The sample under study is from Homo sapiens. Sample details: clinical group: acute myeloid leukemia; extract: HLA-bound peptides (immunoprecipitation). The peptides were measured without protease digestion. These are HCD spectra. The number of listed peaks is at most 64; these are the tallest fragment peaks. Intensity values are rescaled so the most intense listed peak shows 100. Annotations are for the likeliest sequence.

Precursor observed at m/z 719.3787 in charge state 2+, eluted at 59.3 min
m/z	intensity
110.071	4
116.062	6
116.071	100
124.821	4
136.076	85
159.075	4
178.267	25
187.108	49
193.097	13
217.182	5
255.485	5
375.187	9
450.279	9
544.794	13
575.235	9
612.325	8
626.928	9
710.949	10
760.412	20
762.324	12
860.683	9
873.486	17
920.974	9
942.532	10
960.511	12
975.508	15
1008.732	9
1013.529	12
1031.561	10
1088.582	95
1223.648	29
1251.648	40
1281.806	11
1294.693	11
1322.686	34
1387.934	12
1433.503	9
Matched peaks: 110.071 (imm. H) | 116.071 (y1) | 136.076 (imm. Y) | 159.075 (int SA) | 187.108 (y2) | 544.794 (b11^2) | 760.412 (b7) | 873.486 (b8) | 942.532 (b9-H2O) | 960.511 (b9) | 1031.561 (b10) | 1088.582 (b11) | 1223.648 (a12) | 1251.648 (b12) | 1294.693 (a13) | 1322.686 (b13)
Best hit: ILNHPGQISAGYAP
Confidence: very strong, 99%
Modified residues: none | Error: +1.1 ppm | Share of listed intensity explained: 72% | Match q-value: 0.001 | Neutral mass: 1436.743 Da